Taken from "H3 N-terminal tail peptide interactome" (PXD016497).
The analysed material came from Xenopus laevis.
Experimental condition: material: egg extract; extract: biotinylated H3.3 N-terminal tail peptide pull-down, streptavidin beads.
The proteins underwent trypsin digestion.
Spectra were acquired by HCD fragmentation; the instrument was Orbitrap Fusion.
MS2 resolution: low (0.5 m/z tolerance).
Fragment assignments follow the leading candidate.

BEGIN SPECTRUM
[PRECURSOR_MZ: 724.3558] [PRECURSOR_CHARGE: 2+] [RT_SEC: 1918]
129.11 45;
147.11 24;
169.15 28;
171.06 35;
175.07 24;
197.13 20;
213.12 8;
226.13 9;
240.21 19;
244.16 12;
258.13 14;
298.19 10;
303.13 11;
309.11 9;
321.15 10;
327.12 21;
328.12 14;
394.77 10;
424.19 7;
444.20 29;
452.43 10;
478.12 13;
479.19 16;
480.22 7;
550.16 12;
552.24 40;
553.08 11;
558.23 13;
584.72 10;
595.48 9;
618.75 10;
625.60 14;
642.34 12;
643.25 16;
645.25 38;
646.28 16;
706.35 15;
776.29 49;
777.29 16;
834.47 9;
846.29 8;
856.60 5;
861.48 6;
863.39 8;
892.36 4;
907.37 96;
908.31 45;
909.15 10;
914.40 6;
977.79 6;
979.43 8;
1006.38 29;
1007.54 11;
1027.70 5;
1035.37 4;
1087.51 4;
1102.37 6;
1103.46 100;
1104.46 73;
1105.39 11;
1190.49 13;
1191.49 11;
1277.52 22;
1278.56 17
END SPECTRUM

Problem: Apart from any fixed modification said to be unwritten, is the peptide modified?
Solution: Nope.

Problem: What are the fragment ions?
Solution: b2 171.06, y1 175.07, b3-H2O 240.21, b3 or y2-H2O 258.13, b4-H2O 327.12, b5-H2O 424.19, y4 444.20, y10^2 552.24, y5 558.23, y6 645.25, y6 iso1 646.28, y7 776.29, y7 iso1 777.29, y8 907.37, y8 iso1 908.31, y9 1006.38, y9 iso1 1007.54, y10 1103.46, y10 iso1 1104.46, y11 1190.49, y11 iso1 1191.49, y12 1277.52, y12 iso1 1278.56

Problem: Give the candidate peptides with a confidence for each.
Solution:
1) VASSPVMMSNPATR (very high)

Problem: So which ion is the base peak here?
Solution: m/z 1103.46, ion y10, the last 10 residues (PVMMSNPATR), charge 1+.

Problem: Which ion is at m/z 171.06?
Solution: The ion b2 accounts for m/z 171.06: the first 2 residues (VA), charge 1+.

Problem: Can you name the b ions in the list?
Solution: b2.

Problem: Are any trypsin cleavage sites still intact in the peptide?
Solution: Count: 0.